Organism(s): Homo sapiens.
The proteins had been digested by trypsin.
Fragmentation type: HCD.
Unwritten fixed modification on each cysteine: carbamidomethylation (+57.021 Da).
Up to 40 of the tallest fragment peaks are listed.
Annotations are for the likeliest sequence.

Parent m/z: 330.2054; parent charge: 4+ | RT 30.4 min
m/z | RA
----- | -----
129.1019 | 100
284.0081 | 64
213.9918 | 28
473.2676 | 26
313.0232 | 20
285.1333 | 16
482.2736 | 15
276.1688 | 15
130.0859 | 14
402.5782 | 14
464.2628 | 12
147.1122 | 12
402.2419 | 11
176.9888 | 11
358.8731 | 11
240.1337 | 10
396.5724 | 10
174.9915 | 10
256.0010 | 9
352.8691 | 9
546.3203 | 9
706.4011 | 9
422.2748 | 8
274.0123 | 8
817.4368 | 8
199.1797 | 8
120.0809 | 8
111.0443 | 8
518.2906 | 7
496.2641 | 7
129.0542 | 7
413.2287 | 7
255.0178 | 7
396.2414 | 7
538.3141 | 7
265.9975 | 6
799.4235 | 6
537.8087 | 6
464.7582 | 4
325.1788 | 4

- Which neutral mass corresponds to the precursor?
  1316.792 Da, from (m/z − 1.00728) × 4.

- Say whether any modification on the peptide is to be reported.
  No, nothing to report.

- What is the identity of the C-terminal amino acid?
  The residue is lysine (K).

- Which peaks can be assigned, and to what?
  120.0809 = imm F | 129.1019 = y1-H2O | 130.0859 = y1-NH3 | 147.1122 = y1 | 199.1797 = a2 | 402.2419 = y9+++ | 402.5782 = y9+++ iso1 | 413.2287 = int. KFH | 422.2748 = y3 | 473.2676 = y7-H2O++ | 482.2736 = y7++ | 537.8087 = y8-NH3++ | 538.3141 = y8-NH3++ iso1 | 546.3203 = y8++ | 706.4011 = y5

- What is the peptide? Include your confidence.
  LLKEKFHFKK [almost certain]